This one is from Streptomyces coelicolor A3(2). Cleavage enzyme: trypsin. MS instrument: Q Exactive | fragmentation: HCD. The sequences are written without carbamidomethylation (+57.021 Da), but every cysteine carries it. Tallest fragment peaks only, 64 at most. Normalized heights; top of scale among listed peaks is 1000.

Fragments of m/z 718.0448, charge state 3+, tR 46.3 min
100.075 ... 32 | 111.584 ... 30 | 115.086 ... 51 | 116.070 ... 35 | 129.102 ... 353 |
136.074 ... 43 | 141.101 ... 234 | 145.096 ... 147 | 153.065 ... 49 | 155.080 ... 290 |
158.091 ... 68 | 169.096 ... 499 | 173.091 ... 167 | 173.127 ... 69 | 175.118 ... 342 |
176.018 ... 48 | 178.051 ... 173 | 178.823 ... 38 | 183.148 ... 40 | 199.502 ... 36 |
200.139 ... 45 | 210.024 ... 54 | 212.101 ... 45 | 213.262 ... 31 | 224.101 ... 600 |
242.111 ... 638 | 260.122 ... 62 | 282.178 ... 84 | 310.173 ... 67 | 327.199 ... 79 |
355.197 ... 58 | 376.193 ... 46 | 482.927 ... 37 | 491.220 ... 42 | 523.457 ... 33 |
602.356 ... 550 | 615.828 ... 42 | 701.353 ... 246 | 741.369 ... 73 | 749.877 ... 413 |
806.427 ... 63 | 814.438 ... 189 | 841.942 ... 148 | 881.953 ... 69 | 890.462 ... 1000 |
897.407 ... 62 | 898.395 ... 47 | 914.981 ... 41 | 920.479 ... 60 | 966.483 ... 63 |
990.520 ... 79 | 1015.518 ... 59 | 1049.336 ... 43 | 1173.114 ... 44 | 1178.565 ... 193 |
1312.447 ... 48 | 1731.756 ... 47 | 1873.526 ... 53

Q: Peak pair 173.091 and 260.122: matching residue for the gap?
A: The spacing comes out at 87.031. That corresponds to serine (S), residue mass 87.032.

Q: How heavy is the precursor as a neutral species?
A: Neutral mass = 3 × (m/z − 1.00728) = 2151.113 Da.

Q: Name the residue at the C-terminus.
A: Arginine, i.e. R.

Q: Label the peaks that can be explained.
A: 890.462: y17^2 | 242.111: b3-H2O | 602.356: y6 | 169.096: internal-PA | 749.877: y14^2 | 175.118: y1 | 155.080: b2-H2O | 701.353: y13^2 | 141.101: internal-PA-CO | 814.438: y8 | 173.091: b2 | 841.942: y16^2 | 145.096: a2 | 282.178: internal-LPA | 990.520: y19^2 | 741.369: y14-NH3^2 | 881.953: y17-NH3^2 | 158.091: y1-NH3 | 806.427: y15^2 | 260.122: b3 | 355.197: b4-H2O | 212.101: internal-PN

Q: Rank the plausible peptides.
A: ATSLPALPNSRTEPDGSAVIR [0.99]

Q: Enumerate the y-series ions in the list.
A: y1, y6, y8, y13, y14, y15, y16, y17 and y19.

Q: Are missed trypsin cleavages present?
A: 1 missed: after R11.